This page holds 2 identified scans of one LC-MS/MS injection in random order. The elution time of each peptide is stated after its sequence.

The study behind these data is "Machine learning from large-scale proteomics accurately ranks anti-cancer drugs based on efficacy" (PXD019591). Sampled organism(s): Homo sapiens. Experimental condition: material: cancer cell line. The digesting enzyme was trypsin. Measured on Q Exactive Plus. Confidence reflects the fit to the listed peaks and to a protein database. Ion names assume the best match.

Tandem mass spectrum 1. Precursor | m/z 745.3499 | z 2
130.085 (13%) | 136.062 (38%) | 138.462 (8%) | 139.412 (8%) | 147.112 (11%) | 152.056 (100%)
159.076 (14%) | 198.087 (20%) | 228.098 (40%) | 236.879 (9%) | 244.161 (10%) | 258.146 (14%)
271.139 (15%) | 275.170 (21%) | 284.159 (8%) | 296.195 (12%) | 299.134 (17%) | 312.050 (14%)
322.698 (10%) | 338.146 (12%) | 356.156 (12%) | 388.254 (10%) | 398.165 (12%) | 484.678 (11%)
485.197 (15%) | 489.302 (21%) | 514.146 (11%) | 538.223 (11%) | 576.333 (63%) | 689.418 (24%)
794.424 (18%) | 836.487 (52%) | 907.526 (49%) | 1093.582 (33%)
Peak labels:
* 147.112 = y1
* 275.170 = y2
* 388.254 = y3
* 489.302 = y4
* 576.333 = y5
* 689.418 = y6
* 836.487 = y7
* 907.526 = y8
* 1093.582 = y10
* 159.076 = b2
* 130.085 = y1-17
* 258.146 = y2-17
* 228.098 = b3-98
* 299.134 = b4-98
* 356.156 = b5-98
* 485.197 = b6-98
Hits:
1. TGS[Phospho]AGEAFLSTIQK (98%)
Eluted at 56.8 min

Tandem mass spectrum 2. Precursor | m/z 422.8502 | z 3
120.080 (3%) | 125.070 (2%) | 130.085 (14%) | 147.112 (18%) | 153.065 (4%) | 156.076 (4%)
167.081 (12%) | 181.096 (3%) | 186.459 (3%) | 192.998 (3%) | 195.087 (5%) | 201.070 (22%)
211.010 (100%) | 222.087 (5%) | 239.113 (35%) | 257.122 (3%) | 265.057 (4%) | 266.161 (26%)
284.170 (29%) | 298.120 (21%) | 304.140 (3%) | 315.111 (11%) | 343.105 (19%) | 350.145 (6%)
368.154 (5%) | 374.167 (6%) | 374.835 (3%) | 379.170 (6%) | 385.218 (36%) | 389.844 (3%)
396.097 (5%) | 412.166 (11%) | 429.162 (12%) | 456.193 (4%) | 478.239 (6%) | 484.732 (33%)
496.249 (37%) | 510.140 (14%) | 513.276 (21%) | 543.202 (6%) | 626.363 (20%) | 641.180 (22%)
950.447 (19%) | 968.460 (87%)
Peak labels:
* 147.112 = y1
* 284.170 = y2
* 385.218 = y3
* 513.276 = y4
* 626.363 = y5
* 379.170 = y9^3
* 396.097 = b3
* 641.180 = b5
* 130.085 = y1-17
* 266.161 = y2-18
* 496.249 = y4-17
* 298.120 = b3-98
* 429.162 = b4-98
* 543.202 = b5-98
* 510.140 = int PS[Phospho]MN
Hits:
1. MPS[Phospho]MNIQTHK (98%)
Eluted at 38.1 min